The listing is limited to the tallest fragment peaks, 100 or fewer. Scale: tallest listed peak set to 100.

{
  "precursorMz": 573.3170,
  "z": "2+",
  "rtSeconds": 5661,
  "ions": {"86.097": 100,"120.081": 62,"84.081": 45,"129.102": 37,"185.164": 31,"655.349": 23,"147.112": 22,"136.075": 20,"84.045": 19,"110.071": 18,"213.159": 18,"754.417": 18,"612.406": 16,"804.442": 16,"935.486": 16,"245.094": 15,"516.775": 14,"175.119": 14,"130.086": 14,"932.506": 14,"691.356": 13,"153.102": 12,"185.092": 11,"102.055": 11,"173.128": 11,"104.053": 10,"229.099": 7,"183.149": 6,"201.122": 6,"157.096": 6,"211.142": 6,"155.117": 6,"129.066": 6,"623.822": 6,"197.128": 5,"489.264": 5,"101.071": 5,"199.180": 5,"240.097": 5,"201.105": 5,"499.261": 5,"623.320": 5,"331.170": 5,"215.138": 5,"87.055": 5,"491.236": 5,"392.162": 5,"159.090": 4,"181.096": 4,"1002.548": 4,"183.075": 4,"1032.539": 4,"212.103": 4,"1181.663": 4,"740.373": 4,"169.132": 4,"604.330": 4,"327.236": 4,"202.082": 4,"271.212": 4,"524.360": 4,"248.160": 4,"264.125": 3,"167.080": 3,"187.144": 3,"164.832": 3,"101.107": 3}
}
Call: LPMISNTLEK - 99%
Modified residues: none; Calculated mass: 1144.6162 Da; Explained intensity: 44%; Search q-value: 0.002; Protein: AP-1 complex subunit beta-1 (APL2, P36000); Precursor neutral mass: 1144.619 Da
Assignments:
84.045: immonium E-H2O
84.081: immonium K-NH3
86.097: immonium L/I
87.055: immonium N
101.107: immonium K
102.055: immonium E
104.053: immonium M
129.102: y1-H2O
130.086: y1-NH3
147.112: y1
183.149: a2
211.142: b2
516.775: y9++
604.330: y5
691.356: y6
740.373: b7-NH3
804.442: y7
935.486: y8
1032.539: y9

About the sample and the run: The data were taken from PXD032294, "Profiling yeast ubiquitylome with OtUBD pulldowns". The sample comes from Saccharomyces cerevisiae. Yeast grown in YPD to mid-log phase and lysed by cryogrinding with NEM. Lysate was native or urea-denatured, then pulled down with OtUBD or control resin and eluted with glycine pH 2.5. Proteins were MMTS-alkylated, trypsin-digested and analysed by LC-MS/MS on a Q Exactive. Sample details: material: whole cell lysate, affinity pulldown eluate; medium: YPD; time: mid-exponential phase. Digest: trypsin. Spectrometer: Q Exactive.